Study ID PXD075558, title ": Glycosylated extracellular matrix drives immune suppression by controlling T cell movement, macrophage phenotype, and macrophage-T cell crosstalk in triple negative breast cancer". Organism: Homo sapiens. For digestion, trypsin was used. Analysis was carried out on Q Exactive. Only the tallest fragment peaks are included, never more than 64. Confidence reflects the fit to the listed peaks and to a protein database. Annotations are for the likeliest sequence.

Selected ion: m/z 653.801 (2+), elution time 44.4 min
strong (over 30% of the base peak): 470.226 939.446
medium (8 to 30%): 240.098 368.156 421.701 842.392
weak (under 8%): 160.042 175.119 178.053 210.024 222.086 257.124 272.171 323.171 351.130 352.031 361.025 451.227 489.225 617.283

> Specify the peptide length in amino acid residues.
The peptide has 12 residues.

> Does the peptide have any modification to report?
Yes. What should be reported: cyclisation to pyroglutamate on the N-terminus and carbamidomethylation on C10.

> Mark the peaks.
175.119 y1 +R, 272.171 y2 +P, 489.225 y4 +GC[+57.0215], 617.283 y5 +Q, 842.392 y8 +PGA, 421.701 y8²⁺, 939.446 y9 +P, 470.226 y9²⁺, 240.098 b2 +[-17.0265]-QQ, 368.156 b3 +Q, 222.086 b2-H2O, 351.130 b3-NH3, 257.124 internal-QQ, 323.171 internal-QPP, 451.227 internal-QQPP

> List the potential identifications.
#1 [-17.0265]-QQQPPGAQGC[+57.0215]PR, 0.99